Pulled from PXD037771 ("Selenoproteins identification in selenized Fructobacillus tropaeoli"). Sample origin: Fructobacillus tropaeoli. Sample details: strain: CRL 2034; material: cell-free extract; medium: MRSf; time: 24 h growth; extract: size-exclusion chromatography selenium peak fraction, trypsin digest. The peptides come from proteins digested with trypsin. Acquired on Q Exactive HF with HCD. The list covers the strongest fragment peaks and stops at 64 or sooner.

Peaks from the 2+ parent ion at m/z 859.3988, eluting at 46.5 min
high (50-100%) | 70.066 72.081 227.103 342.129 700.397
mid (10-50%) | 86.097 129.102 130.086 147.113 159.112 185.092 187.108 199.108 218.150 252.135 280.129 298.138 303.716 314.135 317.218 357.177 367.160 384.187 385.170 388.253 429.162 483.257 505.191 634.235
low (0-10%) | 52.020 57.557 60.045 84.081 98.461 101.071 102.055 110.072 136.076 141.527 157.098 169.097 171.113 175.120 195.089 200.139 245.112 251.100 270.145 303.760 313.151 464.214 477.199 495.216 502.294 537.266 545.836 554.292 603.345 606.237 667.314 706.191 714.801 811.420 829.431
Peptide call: [Gln->pyro-Glu]-QSVSPEDYEPTNAVAK
Estimated probability: 99%
Modifications: cyclisation to pyroglutamate on the N-terminus
Elemental formula: C74H112N18O29
Monoisotopic mass: 1716.7843 Da
Intensity explained: 87%
Bonds covered: 10 of 15
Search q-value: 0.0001
Protein match: ABC transporter substrate-binding protein (mtsA2, A0A3F3H2L0)
Residues: 71-86
Order not shown by the fragments: Q1-V3, P5-Y8
What each peak is:
60.045  immonium S
70.066  immonium P
72.081  immonium V
84.081  immonium K-NH3
101.071  immonium Q
102.055  immonium E
129.102  y1-H2O
130.086  y1-NH3
136.076  immonium Y
147.113  y1
157.098  internal SP-CO
159.112  internal SV-CO
169.097  internal SV-H2O
171.113  internal AV
185.092  internal SP
187.108  internal SV
199.108  internal PT
200.139  y2-H2O
218.150  y2
227.103  internal PE
270.145  a3
280.129  b3-H2O
298.138  b3
313.151  internal PTN
314.135  internal SPE
317.218  y3
342.129  internal PED
357.177  a4
367.160  b4-H2O
384.187  internal PTNA
385.170  b4
388.253  y4
429.162  internal SPED
464.214  b5-H2O
483.257  internal PTNAV
502.294  y5
505.191  internal PEDY
554.292  internal PTNAVA
603.345  y6
634.235  internal PEDYE
667.314  y12++
700.397  y7
811.420  y8-H2O
829.431  y8